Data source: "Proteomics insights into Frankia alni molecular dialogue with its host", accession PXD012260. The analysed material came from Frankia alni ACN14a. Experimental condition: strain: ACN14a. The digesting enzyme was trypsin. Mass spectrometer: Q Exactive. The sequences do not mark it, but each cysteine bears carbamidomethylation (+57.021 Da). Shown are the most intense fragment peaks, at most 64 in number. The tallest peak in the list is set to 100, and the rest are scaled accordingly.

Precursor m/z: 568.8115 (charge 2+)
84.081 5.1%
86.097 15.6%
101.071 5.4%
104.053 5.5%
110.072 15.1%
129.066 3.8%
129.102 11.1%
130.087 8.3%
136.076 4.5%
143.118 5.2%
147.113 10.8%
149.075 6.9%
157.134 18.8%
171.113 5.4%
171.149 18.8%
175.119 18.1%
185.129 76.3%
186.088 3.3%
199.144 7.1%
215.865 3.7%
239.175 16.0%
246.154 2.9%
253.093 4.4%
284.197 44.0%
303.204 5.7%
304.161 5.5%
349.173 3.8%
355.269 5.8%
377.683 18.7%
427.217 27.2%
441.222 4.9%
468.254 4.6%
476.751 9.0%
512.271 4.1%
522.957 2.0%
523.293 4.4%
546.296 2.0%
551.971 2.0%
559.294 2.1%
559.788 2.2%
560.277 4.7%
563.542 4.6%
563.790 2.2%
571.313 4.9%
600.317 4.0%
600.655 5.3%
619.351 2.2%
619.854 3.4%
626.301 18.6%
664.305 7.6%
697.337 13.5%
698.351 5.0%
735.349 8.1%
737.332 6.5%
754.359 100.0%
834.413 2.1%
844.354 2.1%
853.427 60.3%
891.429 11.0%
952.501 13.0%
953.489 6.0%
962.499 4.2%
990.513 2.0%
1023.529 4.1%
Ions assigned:
86.097 immonium L/I
101.071 immonium Q
110.072 immonium H
129.066 int. GA
143.118 int. AV-CO
157.134 a2
171.113 int. AV
171.149 int. VV-CO
175.119 y1
185.129 b2
186.088 int. GQ
199.144 int. VV
284.197 b3
304.161 y2
349.173 y6++
377.683 y7++
427.217 y8++
441.222 y3
476.751 y9++
512.271 y10++
626.301 y5
697.337 y6
737.332 y7-NH3
754.359 y7
853.427 y8
952.501 y9
962.499 b10
1023.529 y10
Peptide: LAVVGAGQHER (confidence 0.99)
Mods: none; Elemental formula: C48H81N17O15; Calculated monoisotopic mass: 1135.6098 Da; Precursor mass error: -1.2 ppm; Intensity explained: 74%; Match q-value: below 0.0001; Protein match: Methyltransferase type 11 domain-containing protein (FRAAL4217, Q0RI13); Residues: 129-139